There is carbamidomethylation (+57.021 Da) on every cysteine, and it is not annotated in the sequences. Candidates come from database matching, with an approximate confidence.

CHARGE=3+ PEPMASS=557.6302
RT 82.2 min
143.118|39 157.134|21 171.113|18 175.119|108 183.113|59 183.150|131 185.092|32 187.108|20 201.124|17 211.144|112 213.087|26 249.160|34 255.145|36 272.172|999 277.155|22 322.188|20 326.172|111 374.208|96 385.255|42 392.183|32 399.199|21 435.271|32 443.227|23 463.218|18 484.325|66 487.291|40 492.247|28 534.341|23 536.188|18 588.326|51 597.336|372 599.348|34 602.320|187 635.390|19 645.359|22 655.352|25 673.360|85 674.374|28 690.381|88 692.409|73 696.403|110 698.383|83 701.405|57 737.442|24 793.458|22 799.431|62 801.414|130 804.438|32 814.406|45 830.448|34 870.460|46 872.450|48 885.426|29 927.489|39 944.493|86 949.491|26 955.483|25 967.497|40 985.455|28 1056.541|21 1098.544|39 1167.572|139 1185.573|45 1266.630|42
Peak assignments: 175.119: y1 +R, 272.172: y2 +P, 597.336: y5 +PLD, 698.383: y6 +T, 799.431: y7 +T, 870.460: y8 +A, 211.144: b2 +PL, 374.208: b3 +Y, 487.291: b4 +L, 602.320: b5 +D, 673.360: b6 +A, 801.414: b7 +Q, 872.450: b8 +A, 255.145: y2-NH3, 1167.572: y11-NH3, 655.352: b6-H2O, 955.483: b9-H2O, 1056.541: b10-H2O, 183.150: a2, 645.359: a6, 185.092: internal DP-CO, 213.087: internal DP, 249.160: internal LY-CO, 277.155: internal LY, 326.172: internal PLD, 392.183: internal YLD, 463.218: internal YLDA
Possible peptides:
  PLYLDAQATTPLDPR 0.99
Calculated mass: 1669.8675 Da | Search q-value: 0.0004

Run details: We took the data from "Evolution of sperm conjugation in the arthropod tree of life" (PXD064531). The sample: organism: Cuerna striata; material: spermatostyles (pooled from several males); extract: SDS-PAGE gel slice, in-gel tryptic digest; fraction: gel slice 2. Enzymatic digestion was performed using trypsin. Acquisition instrument: Orbitrap Fusion Lumos.